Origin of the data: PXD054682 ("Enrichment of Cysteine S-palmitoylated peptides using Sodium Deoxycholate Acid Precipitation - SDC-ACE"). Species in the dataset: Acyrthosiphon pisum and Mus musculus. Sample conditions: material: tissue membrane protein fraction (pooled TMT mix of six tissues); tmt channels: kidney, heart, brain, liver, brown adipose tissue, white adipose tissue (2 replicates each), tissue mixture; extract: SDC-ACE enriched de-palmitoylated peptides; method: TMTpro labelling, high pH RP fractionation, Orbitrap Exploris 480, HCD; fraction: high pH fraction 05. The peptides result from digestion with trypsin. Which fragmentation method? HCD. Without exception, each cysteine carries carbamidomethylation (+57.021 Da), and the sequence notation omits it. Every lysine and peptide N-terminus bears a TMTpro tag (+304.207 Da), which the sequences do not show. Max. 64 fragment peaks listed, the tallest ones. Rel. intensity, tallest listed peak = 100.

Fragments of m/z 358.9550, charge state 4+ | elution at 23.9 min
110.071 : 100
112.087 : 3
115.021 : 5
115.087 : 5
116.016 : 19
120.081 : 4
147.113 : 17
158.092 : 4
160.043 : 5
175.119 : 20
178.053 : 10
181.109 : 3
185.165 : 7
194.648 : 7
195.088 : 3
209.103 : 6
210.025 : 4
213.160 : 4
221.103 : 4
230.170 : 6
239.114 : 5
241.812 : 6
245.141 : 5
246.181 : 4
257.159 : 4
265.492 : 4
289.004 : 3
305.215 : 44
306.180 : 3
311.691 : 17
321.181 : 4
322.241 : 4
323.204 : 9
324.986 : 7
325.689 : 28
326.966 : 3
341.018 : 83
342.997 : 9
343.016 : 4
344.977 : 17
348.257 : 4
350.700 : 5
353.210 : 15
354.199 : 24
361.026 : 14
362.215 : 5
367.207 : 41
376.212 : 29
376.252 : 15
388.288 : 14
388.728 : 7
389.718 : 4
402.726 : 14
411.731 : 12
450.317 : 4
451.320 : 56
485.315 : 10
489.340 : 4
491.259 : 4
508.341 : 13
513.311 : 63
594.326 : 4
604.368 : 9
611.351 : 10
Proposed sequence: AHHTACK
Match probability: 0.99
Chemical formula: C49[13C]14H103N15[15N]4O16S
Precursor error: +0.5 ppm
Intensity explained: 51%
Cleavages seen: 6 of 6
Protein match: Protein kinase C and casein kinase substrate in neurons protein 2 (Pacsin2, Q9WVE8)
Location: 158-164
Assignments:
110.07  immonium H
513.31  b2
451.32  y1
305.22  tag ion
367.21  b4-H2O++
376.21  b4++
325.69  b3++
376.25  b1
402.73  b5-H2O++
411.73  b5++
485.32  a2
611.35  y2
239.11  internal-HT
594.33  y2-NH3
221.10  internal-HT-H2O
348.26  a1
257.16  b2++
306.18  y2++